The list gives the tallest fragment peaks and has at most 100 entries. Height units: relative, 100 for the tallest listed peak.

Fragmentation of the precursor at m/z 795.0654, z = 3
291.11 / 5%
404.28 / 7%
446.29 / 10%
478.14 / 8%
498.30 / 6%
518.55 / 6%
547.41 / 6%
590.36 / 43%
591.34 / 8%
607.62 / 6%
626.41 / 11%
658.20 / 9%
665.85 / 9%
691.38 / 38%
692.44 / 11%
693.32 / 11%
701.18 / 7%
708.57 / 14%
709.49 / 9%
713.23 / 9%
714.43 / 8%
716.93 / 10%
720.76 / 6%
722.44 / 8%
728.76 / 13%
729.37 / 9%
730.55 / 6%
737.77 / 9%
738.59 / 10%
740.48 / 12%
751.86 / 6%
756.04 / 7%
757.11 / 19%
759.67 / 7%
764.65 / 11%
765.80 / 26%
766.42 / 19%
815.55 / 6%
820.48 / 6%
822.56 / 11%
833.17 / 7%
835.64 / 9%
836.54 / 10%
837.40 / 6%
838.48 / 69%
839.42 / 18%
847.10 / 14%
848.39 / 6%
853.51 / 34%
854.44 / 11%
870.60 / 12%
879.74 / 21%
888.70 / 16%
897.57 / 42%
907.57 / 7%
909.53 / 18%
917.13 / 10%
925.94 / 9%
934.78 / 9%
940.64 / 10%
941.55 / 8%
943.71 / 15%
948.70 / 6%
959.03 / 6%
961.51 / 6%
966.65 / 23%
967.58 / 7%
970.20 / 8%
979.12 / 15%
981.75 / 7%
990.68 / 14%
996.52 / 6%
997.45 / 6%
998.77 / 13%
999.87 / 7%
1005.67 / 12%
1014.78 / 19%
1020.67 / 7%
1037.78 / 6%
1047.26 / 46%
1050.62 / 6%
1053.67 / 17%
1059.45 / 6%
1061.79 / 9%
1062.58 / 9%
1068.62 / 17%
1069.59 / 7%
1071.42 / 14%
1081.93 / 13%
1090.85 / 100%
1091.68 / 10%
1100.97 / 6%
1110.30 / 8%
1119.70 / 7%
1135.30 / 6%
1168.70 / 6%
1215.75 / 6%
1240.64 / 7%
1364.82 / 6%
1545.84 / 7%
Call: LEIAAQNLSQFDSGAFTGEISGK [0.99]
PTMs: none
Explained intensity: 67%
Backbone bonds with an ion: 20 of 22
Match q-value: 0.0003
Protein: Triosephosphate isomerase (tpiA, P0C0J6)
Taxon: Mesomycoplasma hyopneumoniae
Measured neutral mass: 2382.174 Da
Order not shown by the fragments: L1-E2, G22-K23
Fragment ions:
291.11 y3
404.28 y4
498.30 b5
590.36 y6
591.34 y6 iso1
626.41 b6
665.85 b12^2
691.38 y7
692.44 y7 iso1
737.77 b14^2
740.48 b7
764.65 b15-H2O^2
765.80 y15^2
820.48 y8-H2O
822.56 y16^2
836.54 b8-NH3
837.40 b8-NH3 iso1
838.48 y8
839.42 y8 iso1
847.10 b16^2
853.51 b8
854.44 b8 iso1
870.60 y17-H2O^2
879.74 y17^2
888.70 b17-H2O^2
897.57 b17^2
909.53 y9
917.13 b18-H2O^2
925.94 b18^2
940.64 b9
941.55 b9 iso1
943.71 y18^2
966.65 y10
967.58 y10 iso1
970.20 y19-H2O^2
979.12 y19^2
990.68 b19^2
1005.67 y20-H2O^2
1014.78 y20^2
1047.26 b20^2
1050.62 b10-H2O
1053.67 y11
1068.62 b10
1069.59 b10 iso1
1071.42 y21^2
1090.85 b21^2
1168.70 y12
1215.75 b11
1545.84 b15

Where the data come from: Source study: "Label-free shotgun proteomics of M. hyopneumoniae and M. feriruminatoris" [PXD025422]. Species listed for the study: Mesomycoplasma hyopneumoniae 232 and Mycoplasma feriruminatoris. Washed cell pellets lysed in urea or SDS (FASP) buffer, reduced, alkylated, digested with Lys-C then trypsin, C18 desalted; nanoLC C18 120 min gradient on LTQ-Orbitrap Velos Pro, positive DDA top-20 CID. The sample: strain: 232; material: cells; medium: Hayflick medium without glucose with 0.5% sodium pyruvate; time: 48 h growth. enzyme=trypsin. The fragmentation method was CID, and the measurements were made on LTQ Orbitrap Velos. Fragment m/z values are accurate only to about 0.5.